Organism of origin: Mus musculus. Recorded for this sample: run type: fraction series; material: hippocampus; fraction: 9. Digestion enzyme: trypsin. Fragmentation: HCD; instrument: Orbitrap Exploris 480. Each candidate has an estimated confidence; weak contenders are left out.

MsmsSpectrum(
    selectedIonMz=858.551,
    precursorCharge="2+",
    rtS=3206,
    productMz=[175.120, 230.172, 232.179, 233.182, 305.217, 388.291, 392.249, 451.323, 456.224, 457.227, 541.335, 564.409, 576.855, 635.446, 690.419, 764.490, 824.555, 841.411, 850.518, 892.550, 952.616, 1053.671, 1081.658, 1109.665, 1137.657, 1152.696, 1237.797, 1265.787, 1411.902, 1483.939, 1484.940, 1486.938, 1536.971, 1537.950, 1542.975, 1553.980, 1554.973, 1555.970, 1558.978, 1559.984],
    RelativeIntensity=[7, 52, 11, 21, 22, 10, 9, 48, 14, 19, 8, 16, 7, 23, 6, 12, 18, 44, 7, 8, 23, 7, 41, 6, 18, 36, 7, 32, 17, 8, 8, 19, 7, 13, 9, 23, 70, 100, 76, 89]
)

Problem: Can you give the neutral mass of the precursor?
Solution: 1715.087 Da, from (m/z − 1.00728) × 2.

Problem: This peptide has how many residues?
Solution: It contains 7 residues.

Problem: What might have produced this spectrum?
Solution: (+304.21)-SK(+304.21)QEALK(+304.21) (99%)

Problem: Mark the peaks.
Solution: y1 (451.323); b4 (1081.658); b5 (1152.696); b6 (1265.787); b3 (952.616); y3 (635.446); intact tag (305.217); b2 (824.555); y2 (564.409); y4 (764.490); b1 (392.249); y5 (892.550); b4^2 (541.335); a4 (1053.671); b5^2 (576.855); int(K(+304.21)QE) (690.419)